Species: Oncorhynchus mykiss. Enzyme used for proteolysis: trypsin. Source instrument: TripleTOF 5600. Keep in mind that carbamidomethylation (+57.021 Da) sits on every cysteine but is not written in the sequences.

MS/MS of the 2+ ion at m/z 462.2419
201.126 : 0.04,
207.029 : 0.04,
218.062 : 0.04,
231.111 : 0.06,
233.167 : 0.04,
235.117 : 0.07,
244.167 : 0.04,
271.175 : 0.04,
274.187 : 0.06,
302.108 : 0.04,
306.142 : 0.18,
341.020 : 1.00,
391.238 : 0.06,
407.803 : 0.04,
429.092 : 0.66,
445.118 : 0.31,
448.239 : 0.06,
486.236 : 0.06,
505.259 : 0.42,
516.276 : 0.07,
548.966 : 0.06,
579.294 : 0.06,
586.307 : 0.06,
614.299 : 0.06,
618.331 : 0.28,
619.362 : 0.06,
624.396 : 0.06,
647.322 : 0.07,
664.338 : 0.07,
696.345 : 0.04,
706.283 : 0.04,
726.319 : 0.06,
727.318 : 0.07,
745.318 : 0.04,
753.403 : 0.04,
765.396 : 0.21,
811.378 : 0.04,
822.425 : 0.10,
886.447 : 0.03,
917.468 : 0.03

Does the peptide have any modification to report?
Negative.

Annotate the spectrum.
| m/z | ion |
|---|---|
| 448.239 | y3 |
| 505.259 | y4 |
| 618.331 | y5 |
| 765.396 | y6 |
| 822.425 | y7 |
| 306.142 | b3 |
| 271.175 | y2-17 |

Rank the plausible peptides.
TGFIGCIR
Estimated probability: 99%

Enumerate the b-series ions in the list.
b3.

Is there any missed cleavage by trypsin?
Zero.

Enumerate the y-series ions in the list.
y3, y4, y5, y6 and y7.